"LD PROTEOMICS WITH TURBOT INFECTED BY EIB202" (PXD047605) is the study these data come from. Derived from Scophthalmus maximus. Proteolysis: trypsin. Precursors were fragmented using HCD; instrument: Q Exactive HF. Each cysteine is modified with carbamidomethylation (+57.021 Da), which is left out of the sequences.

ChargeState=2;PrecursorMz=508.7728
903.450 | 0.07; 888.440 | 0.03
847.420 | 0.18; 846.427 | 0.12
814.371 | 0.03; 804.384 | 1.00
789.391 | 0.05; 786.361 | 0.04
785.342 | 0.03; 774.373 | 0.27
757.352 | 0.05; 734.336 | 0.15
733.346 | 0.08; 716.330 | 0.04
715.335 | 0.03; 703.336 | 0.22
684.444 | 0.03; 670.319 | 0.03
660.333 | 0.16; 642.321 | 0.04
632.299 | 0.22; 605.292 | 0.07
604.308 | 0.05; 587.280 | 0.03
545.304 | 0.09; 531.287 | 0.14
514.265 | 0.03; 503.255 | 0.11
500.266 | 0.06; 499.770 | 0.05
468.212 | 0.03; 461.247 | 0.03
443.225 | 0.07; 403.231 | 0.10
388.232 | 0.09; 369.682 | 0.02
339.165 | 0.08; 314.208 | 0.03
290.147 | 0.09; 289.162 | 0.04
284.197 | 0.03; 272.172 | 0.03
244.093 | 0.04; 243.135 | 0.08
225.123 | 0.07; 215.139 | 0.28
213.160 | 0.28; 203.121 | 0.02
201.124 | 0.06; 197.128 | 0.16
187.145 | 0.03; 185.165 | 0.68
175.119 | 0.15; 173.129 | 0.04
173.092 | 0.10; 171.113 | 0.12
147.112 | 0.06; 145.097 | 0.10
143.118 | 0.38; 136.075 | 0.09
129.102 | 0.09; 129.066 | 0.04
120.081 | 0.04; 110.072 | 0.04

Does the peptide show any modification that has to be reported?
No, nothing to report.

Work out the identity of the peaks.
[(145.097, "internal TA-CO"), (173.092, "internal TA"), (173.129, "internal VT-CO"), (175.119, "y(1)"), (185.165, "a(2)"), (201.124, "internal VT"), (213.160, "b(2)"), (289.162, "y(2)"), (314.208, "b(3)"), (388.232, "y(3)"), (443.225, "y(8)-H2O^2+"), (499.770, "prec-H2O^2+"), (503.255, "y(4)"), (632.299, "y(5)"), (703.336, "y(6)"), (804.384, "y(7)"), (903.450, "y(8)")]

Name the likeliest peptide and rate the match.
LVTAEDVNR (99%)

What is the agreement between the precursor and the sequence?
Theoretical m/z = 508.7722, thus error = +1.2 ppm.